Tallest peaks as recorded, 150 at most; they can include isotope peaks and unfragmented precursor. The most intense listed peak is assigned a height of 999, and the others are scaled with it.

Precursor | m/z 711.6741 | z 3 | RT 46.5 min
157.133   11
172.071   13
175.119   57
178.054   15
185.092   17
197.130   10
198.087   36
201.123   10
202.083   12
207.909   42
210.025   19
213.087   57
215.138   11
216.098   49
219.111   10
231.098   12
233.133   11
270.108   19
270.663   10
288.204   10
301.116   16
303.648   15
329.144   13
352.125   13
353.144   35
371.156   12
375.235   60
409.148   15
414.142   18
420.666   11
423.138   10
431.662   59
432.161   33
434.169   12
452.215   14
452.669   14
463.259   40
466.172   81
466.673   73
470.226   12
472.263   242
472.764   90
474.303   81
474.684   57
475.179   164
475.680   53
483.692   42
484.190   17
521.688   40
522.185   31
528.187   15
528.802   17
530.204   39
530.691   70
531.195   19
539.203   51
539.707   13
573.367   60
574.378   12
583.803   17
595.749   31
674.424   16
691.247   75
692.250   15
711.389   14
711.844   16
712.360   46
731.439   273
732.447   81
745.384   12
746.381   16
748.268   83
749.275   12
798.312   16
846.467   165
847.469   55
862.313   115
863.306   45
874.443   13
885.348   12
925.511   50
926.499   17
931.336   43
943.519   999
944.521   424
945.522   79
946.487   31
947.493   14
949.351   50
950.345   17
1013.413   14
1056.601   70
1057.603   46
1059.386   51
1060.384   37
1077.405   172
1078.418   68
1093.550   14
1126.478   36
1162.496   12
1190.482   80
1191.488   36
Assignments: 175.119 = y(1) +R, 288.204 = y(2) +L, 375.235 = y(3) +S, 474.303 = y(4) +V, 573.367 = y(5) +V, 674.424 = y(6) +T, 731.439 = y(7) +G, 846.467 = y(8) +D, 943.519 = y(9) +P, 472.263 = y(9)^2+, 1056.601 = y(10) +L, 528.802 = y(10)^2+, 414.142 = b(3) +M(ox)EH, 528.187 = b(5) +GG, 691.247 = b(6) +Y, 748.268 = b(7) +G, 862.313 = b(8) +N, 431.662 = b(8)^2+, 949.351 = b(9) +S, 475.179 = b(9)^2+, 1077.405 = b(10) +Q, 539.203 = b(10)^2+, 1190.482 = b(11) +L, 595.749 = b(11)^2+, 925.511 = y(9)-18, 926.499 = y(9)-17, 463.259 = y(9)-18^2+, 213.087 = b(2)-64, 798.312 = b(8)-64, 885.348 = b(9)-64, 931.336 = b(9)-18, 466.172 = b(9)-18^2+, 1013.413 = b(10)-64, 1059.386 = b(10)-18, 530.204 = b(10)-18^2+, 530.691 = b(10)-17^2+, 1162.496 = a(11), 172.071 = internal GN, 198.087 = internal SQ-18, 201.123 = internal TV, 202.083 = internal NS, 216.098 = internal SQ, 270.108 = internal PDG, 371.156 = internal PDGT, 470.226 = internal PDGTV, 432.161 = b(8)^2+ 13C, 466.673 = b(9)-18^2+ 13C, 472.764 = y(9)^2+ 13C, 475.680 = b(9)^2+ 13C, 531.195 = b(10)-17^2+ 13C, 539.707 = b(10)^2+ 13C, 692.250 = b(6) 13C, 732.447 = y(7) 13C, 749.275 = b(7) 13C, 847.469 = y(8) 13C, 944.521 = y(9) 13C, 945.522 = y(9) 13C2, 1057.603 = y(10) 13C, 1060.384 = b(10)-18 13C, 1078.418 = b(10) 13C, 1191.488 = b(11) 13C
Putative peptide: M(ox)EHGGYGNSQLPDGTVVSLR
How sure: 98%
Mods: oxidation on M1; Chemical formula: C89H141N27O32S; Mass error: +2.2 ppm; Bonds covered: 16 of 19

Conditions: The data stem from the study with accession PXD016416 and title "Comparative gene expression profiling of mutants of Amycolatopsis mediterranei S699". Biological source: Amycolatopsis mediterranei S699. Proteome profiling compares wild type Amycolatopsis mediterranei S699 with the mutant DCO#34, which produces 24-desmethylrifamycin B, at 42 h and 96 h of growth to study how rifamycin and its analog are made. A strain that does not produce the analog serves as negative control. The sample: material: cells. The enzyme used for digestion was trypsin. Analysis was carried out on Q Exactive.